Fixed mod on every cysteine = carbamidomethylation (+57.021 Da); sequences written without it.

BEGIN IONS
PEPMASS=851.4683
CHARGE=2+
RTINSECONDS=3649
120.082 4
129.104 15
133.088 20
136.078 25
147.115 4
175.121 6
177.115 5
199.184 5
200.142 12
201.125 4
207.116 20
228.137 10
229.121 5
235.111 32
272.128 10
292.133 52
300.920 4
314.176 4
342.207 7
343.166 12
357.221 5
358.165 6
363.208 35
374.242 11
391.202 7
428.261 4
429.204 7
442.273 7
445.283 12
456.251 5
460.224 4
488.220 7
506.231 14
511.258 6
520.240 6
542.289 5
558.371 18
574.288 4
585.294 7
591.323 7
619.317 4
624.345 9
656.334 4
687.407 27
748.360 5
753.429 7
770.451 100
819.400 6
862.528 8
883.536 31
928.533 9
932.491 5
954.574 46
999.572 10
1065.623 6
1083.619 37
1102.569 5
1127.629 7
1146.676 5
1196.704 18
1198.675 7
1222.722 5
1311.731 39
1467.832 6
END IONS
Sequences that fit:
* YAGVDLEALPDLANLK | 0.99
Precursor mass error: +13.8 ppm
Explained intensity: 79%
Backbone bonds with an ion: 12 of 15
Order not fixed by the main ion series: Y1-A2, P10-D11, N14-L15
What each peak is: y1 147.12 | y3 374.24 | y4 445.28 | y5 558.37 | y7 770.45 | y8 883.54 | y8++ 442.27 | y9 954.57 | y10 1083.62 | y11 1196.70 | y12 1311.73 | y14 1467.83 | b2 235.11 | b3 292.13 | b4 391.20 | b5 506.23 | b6 619.32 | b7 748.36 | b8 819.40 | b9 932.49 | y1-H2O 129.10 | y3-NH3 357.22 | y7-NH3 753.43 | b5-H2O 488.22 | a2 207.12 | a4 363.21 | a6 591.32 | int NL-CO 200.14 | int DL-CO 201.13 | int NL 228.14 | int DL 229.12 | int GVD 272.13 | int LEA 314.18 | int AGVD 343.17 | int DLE 358.17 | int DLEA 429.20 | int PDLAN 511.26 | int PDLANL 624.35 | imm. Y 136.08

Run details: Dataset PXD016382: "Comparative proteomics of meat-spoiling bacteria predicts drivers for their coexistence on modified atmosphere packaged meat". Sample details: material: bacterial cells; medium: meat simulation medium; time: exponential growth phase. Proteolysis was carried out with trypsin. MS/MS on Q Exactive HF-X, fragmentation by HCD.